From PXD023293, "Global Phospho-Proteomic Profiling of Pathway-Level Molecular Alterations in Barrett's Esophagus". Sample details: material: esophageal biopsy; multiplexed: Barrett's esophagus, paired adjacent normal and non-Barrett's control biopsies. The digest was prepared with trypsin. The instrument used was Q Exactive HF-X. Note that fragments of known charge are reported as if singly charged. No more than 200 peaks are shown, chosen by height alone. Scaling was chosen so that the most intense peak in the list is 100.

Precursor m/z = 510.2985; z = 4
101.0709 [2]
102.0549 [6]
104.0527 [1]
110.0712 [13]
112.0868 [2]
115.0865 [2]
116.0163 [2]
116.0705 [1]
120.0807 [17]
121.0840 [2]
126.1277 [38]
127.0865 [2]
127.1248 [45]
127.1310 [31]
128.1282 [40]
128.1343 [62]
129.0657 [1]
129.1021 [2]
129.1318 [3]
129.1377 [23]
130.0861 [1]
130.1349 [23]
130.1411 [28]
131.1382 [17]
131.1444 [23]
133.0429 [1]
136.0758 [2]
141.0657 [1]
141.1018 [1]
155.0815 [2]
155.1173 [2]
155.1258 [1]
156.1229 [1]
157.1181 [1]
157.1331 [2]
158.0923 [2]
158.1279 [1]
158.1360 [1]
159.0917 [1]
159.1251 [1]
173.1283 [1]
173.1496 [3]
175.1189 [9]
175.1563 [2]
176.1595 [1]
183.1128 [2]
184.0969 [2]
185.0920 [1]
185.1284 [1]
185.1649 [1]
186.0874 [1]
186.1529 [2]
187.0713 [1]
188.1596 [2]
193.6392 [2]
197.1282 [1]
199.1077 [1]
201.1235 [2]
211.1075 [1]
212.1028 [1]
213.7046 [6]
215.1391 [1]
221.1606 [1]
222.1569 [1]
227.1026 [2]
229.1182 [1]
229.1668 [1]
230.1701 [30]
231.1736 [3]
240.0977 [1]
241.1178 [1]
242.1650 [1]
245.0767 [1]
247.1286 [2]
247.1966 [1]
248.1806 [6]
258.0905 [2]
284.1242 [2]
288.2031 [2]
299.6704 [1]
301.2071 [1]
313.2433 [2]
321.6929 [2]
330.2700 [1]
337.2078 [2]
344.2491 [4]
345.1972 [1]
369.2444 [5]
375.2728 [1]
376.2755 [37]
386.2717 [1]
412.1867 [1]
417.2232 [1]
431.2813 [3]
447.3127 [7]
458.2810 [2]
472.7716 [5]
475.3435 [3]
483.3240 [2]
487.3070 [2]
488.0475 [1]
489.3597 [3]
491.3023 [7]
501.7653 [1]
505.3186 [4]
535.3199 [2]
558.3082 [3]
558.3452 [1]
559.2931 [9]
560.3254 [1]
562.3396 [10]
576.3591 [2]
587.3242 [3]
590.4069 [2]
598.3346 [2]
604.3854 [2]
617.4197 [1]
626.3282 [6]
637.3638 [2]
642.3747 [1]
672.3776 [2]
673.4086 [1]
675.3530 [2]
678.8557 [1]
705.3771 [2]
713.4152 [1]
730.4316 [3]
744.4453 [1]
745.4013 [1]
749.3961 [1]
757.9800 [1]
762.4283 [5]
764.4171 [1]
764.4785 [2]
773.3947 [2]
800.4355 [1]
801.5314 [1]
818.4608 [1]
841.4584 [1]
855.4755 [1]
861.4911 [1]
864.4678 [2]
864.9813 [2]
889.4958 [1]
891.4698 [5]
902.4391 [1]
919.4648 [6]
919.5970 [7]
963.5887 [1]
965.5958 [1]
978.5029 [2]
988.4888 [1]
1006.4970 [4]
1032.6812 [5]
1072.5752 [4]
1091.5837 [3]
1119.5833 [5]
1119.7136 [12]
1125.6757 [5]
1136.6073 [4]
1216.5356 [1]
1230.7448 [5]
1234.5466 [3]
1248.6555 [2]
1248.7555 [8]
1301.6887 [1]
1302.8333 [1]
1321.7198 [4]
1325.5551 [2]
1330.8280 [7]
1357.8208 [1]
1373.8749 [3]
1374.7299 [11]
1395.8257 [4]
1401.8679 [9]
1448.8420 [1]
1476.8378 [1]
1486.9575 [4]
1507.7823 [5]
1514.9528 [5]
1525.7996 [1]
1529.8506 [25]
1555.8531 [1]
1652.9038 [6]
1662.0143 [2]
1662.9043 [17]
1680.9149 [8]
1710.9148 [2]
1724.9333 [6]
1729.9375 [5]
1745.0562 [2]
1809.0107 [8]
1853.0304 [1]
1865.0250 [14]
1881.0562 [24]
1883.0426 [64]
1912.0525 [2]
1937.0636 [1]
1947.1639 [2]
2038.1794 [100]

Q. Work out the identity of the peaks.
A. 102.0549 -> imm. E; 112.0868 -> imm. R-NH3; 120.0807 -> imm. F; 121.0840 -> imm. F isotope; 126.1277 -> reporter; 127.1248 -> reporter; 127.1310 -> reporter; 128.1282 -> reporter; 128.1343 -> reporter; 129.1318 -> reporter; 129.1377 -> reporter; 130.1349 -> reporter; 130.1411 -> reporter; 131.1382 -> reporter; 131.1444 -> reporter; 133.0429 -> imm. C(cam); 193.6392 -> b1²⁺; 230.1701 -> tag ion; 231.1736 -> tag ion isotope; 242.1650 -> b2²⁺; 376.2755 -> y1; 386.2717 -> b1; 483.3240 -> b2; 491.3023 -> y2; 562.3396 -> y3; 626.3282 -> b3-NH3; 773.3947 -> b4-NH3; 891.4698 -> a5; 902.4391 -> b5-NH3; 919.4648 -> b5; 919.5970 -> y4; 978.5029 -> a6; 988.4888 -> b6-H2O; 1006.4970 -> b6; 1032.6812 -> y5; 1091.5837 -> a7; 1119.5833 -> b7; 1119.7136 -> y6; 1230.7448 -> y7-H2O; 1248.7555 -> y7; 1395.8257 -> y8; 1448.8420 -> a8; 1476.8378 -> b8; 1555.8531 -> y9; 1652.9038 -> y10; 1662.9043 -> b10; 2038.1794 -> parent

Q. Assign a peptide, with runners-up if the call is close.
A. (+229.16)-RPC(+57.02)FESLK(+229.16)ADK(+229.16)
Estimated confidence: 99%